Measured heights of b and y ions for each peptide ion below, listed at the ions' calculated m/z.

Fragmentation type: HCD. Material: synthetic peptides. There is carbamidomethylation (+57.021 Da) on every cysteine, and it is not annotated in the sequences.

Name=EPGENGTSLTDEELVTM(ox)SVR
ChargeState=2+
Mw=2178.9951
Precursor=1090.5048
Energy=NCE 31
peak_mz,height,annotation
175.119,32,y1
227.103,5,b2
274.187,9,y2
284.124,11,b3
361.219,27,y3
508.255,22,y4
609.302,100,y5
708.371,44,y6
821.455,34,y7
885.395,6,b9
950.498,23,y8
1079.540,29,y9
1194.567,44,y10
1295.615,90,y11
1408.699,31,y12
1495.731,40,y13
1596.779,15,y14
1653.800,20,y15
1767.843,10,y16
//

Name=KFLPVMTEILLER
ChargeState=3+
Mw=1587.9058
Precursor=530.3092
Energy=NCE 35
peak_mz,height,annotation
175.119,16,y1
209.126,1,y3^2+
243.657,1,b4^2+
265.668,3,y4^2+
276.171,1,b2
304.162,13,y2
322.211,1,y5^2+
358.712,1,b6^2+
386.732,1,y6^2+
389.255,15,b3
409.236,1,b7^2+
417.246,43,y3
437.256,1,y7^2+
473.757,1,b8^2+
486.307,7,b4
530.330,100,y4
585.376,33,b5
600.836,1,y10^2+
643.414,37,y5
716.416,14,b6
772.456,18,y6
817.464,4,b7
873.504,19,y7
946.507,13,b8
1004.544,4,y8
1059.591,3,b9
1172.675,1,b10
//

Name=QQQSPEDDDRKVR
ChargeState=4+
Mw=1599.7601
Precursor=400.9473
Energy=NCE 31
peak_mz,height,annotation
175.119,34,y1
186.799,8,y4^3+
257.124,20,b2
274.187,9,y2
279.695,22,y4^2+
337.209,82,y5^2+
377.191,48,y9^3+
385.183,22,b3
394.722,29,y6^2+
452.236,74,y7^2+
472.215,22,b4
516.757,94,y8^2+
565.283,100,y9^2+
608.799,11,y10^2+
//

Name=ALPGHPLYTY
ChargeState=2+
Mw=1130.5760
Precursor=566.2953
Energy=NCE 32
peak_mz,height,annotation
182.081,90,y1
185.128,36,b2
283.129,73,y2
446.192,14,y3
476.262,15,b5
559.276,2,y4
573.314,2,b6
656.329,55,y5
686.398,4,b7
793.388,8,y6
849.462,10,b8
850.409,9,y7
947.462,100,y8
950.509,5,b9
//

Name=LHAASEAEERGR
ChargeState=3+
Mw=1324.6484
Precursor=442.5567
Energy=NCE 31
peak_mz,height,annotation
175.119,5,y1
194.624,2,y3^2+
232.140,1,y2
251.150,21,b2
259.146,9,y4^2+
322.187,4,b3
359.186,6,y6^2+
405.193,28,b8^2+
467.223,7,y8^2+
502.741,26,y9^2+
517.284,1,y4
538.260,100,y10^2+
606.789,6,y11^2+
//

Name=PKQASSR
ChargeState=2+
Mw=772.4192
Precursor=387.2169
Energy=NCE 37
peak_mz,height,annotation
175.119,22,y1
226.155,17,b2
262.151,6,y2
338.690,7,y6^2+
349.183,10,y3
354.214,6,b3
420.220,49,y4
548.279,100,y5
676.374,38,y6
//

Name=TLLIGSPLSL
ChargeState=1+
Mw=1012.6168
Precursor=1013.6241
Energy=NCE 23
peak_mz,height,annotation
328.223,17,b3
429.271,100,y4
516.303,15,y5
573.324,33,y6
585.361,53,b6
682.413,13,b7
686.408,33,y7
795.497,26,b8
799.492,21,y8
882.529,39,b9
//

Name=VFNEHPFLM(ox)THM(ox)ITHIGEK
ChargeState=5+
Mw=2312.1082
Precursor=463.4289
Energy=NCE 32
peak_mz,height,annotation
147.113,82,y1
247.144,12,b2
276.155,14,y2
292.164,15,y5^2+
333.177,100,y3
361.187,5,y9^3+
361.187,5,b3
446.261,78,y4
472.747,12,y8^2+
541.277,24,y9^2+
562.950,27,y14^3+
583.320,34,y5
591.800,7,y10^2+
608.636,7,y15^3+
665.318,12,y11^2+
684.367,31,y6
721.860,8,y12^2+
795.394,19,y13^2+
797.452,23,y7
843.921,30,y14^2+
944.487,16,y8
1081.546,4,y9
//

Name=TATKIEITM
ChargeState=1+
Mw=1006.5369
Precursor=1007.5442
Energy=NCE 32
peak_mz,height,annotation
173.092,10,b2
274.140,19,b3
402.235,34,b4
515.319,84,b5
644.361,100,b6
734.412,12,y6
757.445,39,b7
858.493,12,b8
//

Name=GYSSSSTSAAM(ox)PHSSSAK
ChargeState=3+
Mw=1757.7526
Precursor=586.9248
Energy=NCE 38
peak_mz,height,annotation
147.113,19,y1
218.150,8,y2
221.092,37,b2
305.182,5,y3
308.124,13,b3
357.182,7,y7^2+
392.214,13,y4
430.700,4,y8^2+
466.219,8,y9^2+
479.246,28,y5
501.737,7,y10^2+
545.253,10,y11^2+
595.777,6,y12^2+
616.305,19,y6
639.293,9,y13^2+
682.809,3,y14^2+
713.358,100,y7
860.393,17,y8
931.430,24,y9
1002.467,14,y10
1089.499,19,y11
1190.547,6,y12
1277.579,4,y13
//

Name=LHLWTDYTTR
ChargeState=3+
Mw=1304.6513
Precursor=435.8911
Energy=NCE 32
peak_mz,height,annotation
175.119,38,y1
251.150,96,b2
270.642,3,y4^2+
275.660,3,b4^2+
276.167,40,y2
364.234,65,b3
377.214,100,y3
540.278,60,y4
550.314,8,b4
655.305,25,y5
766.388,9,b6
//

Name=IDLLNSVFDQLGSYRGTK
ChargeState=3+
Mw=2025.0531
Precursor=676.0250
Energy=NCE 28
peak_mz,height,annotation
147.113,5,y1
229.118,31,b2
342.202,34,b3
455.286,5,b4
624.346,3,y5
636.323,13,y11^2+
656.361,4,b6
685.857,17,y12^2+
711.378,3,y6
729.373,37,y13^2+
768.400,12,y7
786.394,100,y14^2+
842.936,55,y15^2+
881.484,5,y8
899.478,48,y16^2+
956.992,51,y17^2+
1009.543,7,y9
1124.569,4,y10
1271.638,4,y11
//